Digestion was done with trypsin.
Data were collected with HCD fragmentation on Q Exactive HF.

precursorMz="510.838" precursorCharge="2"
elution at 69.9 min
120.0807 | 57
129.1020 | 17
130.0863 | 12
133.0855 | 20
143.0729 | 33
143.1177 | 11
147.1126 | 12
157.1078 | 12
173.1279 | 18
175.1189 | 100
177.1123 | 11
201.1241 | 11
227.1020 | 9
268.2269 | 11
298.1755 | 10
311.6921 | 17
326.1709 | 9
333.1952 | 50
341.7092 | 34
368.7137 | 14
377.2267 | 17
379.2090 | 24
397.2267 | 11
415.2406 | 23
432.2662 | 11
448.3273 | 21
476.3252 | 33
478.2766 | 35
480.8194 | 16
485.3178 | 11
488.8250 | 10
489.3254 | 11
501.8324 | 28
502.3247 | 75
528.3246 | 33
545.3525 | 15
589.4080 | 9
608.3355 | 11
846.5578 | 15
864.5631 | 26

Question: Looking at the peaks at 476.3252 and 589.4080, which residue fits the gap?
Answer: A gap of 113.0828 fits leucine or isoleucine (L/I), residue mass 113.0841.

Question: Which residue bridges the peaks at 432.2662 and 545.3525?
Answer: They sit 113.0863 apart, and that matches leucine or isoleucine (L/I) (residue mass 113.0841).

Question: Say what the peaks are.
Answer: 157.11 is y_1-18, 175.12 is y_1, 268.23 is b_1, 333.20 is y_5-17^2+, 341.71 is y_5^2+, 368.71 is y_6-17^2+, 377.23 is y_6^2+, 415.24 is y_3-17, 432.27 is y_3, 448.33 is a_3, 476.33 is b_3, 501.83 is p-18^2+, 502.32 is p-17^2+, 528.32 is y_4-17, 545.35 is y_4, 589.41 is b_4, 846.56 is b_6

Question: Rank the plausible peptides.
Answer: [Myristoyl]-GAHLTRR
Confidence: 90%